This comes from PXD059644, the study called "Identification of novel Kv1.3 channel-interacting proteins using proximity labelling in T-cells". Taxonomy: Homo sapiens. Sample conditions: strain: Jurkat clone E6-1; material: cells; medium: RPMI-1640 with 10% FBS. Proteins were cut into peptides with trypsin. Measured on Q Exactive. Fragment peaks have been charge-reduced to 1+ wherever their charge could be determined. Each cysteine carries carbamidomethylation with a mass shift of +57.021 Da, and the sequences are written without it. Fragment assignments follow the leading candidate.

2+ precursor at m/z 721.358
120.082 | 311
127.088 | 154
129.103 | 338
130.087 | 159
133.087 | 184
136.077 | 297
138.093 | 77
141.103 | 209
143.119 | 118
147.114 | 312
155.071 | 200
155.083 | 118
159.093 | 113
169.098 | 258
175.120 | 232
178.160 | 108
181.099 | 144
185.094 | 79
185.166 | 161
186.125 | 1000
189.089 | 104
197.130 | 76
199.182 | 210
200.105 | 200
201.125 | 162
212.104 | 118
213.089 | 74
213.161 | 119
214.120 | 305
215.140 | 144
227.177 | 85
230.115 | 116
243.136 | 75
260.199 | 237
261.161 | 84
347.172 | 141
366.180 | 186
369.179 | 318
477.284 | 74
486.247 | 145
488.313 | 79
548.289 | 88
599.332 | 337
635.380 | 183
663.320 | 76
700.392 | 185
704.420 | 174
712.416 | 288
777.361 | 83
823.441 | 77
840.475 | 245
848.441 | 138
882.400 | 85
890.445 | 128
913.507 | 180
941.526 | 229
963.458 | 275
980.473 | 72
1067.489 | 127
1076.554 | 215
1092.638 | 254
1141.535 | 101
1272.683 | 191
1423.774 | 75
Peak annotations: {"y1 +R": 175.120, "y7": 848.441, "y8 +D": 963.458, "y9 +L": 1076.554, "b3 +DLH": 366.180, "a2": 201.125}
Candidates, best first:
1) DLHLDLSACELR (0.90)
Elemental formula: C60H100N18O21S | Calculated mass: 1440.7031 Da | Bond coverage: 4 of 11 | Neutral mass: 1440.701 Da